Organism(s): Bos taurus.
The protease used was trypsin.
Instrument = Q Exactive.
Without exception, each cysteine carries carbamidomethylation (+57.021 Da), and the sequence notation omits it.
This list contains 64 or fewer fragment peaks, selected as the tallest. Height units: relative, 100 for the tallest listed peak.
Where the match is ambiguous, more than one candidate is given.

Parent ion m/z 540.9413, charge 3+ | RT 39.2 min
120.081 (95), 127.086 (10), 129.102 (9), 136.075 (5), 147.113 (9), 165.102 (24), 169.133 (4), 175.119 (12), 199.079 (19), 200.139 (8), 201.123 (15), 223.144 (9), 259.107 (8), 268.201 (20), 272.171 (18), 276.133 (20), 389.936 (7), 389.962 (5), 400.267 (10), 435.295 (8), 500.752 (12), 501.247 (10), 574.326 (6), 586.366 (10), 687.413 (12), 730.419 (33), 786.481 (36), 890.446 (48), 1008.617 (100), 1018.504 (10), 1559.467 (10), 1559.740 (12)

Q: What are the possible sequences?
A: FQVDLQCGSSVKPR (confident)

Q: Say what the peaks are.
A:
- imm(F), 120.081
- y1, 175.119
- b2-NH3, 259.107
- y2, 272.171
- b2, 276.133
- y3, 400.267
- y9-H2O++, 500.752
- y9-NH3++, 501.247
- y5, 586.366
- y7, 730.419
- y8, 890.446
- y9, 1018.504

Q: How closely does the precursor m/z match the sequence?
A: Since the calculated m/z is 540.9436, the error works out to -4.3 ppm.

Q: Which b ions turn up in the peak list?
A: b2.

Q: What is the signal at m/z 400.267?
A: Identity of m/z 400.267: y3 - the last 3 residues (KPR), charge 1+.

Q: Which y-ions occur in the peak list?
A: y1, y2, y3, y5, y7, y8 and y9.